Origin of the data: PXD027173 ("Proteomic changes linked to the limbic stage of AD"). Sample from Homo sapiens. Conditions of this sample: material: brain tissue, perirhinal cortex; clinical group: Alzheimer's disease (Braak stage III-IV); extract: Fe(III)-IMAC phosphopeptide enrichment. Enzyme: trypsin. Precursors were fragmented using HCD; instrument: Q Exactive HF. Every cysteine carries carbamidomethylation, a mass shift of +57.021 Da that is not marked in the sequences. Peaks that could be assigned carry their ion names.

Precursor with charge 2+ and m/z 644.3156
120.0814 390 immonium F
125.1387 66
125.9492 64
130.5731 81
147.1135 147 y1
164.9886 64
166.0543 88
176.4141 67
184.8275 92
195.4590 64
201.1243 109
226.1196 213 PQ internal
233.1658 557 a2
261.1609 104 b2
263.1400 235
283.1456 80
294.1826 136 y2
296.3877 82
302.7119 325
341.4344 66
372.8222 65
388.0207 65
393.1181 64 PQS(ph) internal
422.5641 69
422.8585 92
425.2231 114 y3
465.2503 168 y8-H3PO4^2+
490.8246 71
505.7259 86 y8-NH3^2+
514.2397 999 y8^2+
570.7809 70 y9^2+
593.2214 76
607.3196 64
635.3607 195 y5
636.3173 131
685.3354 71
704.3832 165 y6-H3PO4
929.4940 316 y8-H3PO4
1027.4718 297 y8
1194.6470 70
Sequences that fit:
1. FLPQS(ph)PLMFK: 0.99
Chemical formula: C59H91N12O16PS; Calculated monoisotopic mass: 1286.6134 Da; Intensity explained: 64%; Source protein: Neurobeachin (NBEA, Q8NFP9); Residues: 2571-2580; Protein's organism: Homo sapiens; Measured neutral mass: 1286.617 Da; Cleavage: one end was not made by the enzyme; Order not fixed by the main ion series: P3-S5, P6-L7